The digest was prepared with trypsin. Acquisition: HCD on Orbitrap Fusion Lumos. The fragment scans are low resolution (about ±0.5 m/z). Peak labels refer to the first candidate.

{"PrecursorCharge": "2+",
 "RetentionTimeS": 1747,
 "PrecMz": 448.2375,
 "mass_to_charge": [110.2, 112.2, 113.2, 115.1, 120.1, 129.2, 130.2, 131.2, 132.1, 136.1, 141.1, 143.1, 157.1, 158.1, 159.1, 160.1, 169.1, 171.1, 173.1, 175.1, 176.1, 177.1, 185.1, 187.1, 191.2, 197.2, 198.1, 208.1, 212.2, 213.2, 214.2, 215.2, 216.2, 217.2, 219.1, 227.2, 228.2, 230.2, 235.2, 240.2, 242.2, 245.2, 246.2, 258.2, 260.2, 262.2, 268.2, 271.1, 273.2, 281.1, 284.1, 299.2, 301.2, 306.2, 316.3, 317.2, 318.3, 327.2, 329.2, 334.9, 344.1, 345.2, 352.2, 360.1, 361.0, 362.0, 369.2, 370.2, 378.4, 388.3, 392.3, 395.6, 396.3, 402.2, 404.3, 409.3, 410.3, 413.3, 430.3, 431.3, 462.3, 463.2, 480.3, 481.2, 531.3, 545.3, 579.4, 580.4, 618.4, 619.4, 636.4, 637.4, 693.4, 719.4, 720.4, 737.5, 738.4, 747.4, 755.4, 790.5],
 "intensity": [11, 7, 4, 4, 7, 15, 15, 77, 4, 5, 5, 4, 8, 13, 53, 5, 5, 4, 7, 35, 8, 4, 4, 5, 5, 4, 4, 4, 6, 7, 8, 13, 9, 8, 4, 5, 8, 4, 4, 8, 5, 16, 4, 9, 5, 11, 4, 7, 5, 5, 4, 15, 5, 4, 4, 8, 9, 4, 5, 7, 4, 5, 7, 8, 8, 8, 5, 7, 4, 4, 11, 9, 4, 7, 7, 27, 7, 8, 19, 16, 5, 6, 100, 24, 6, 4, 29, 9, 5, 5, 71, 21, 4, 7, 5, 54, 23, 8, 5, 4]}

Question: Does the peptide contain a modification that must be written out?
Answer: No, none.

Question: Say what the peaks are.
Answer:
ion	m/z
y1 +R	175.1
y2 +S	262.2
y3 +F	409.3
y4 +A	480.3
y5 +V	579.4
y6 +G	636.4
y7 +T	737.5
b2 +SA	159.1
b3 +T	260.2
b4 +G	317.2
y1-18	157.1
y1-17	158.1
y2-17	245.2
y3-17	392.3
y4-18	462.3
y4-17	463.2
y6-18	618.4
y6-17	619.4
y7-18	719.4
y8-18	790.5
b2-18	141.1
b3-18	242.2
b4-18	299.2
a2	131.2
imm. F	120.1
y3 isotope	410.3
y4 isotope	481.2
y5 isotope	580.4
y6 isotope	637.4
y7 isotope	738.4

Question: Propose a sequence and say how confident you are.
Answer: SATGVAFSR
Match confidence: 99%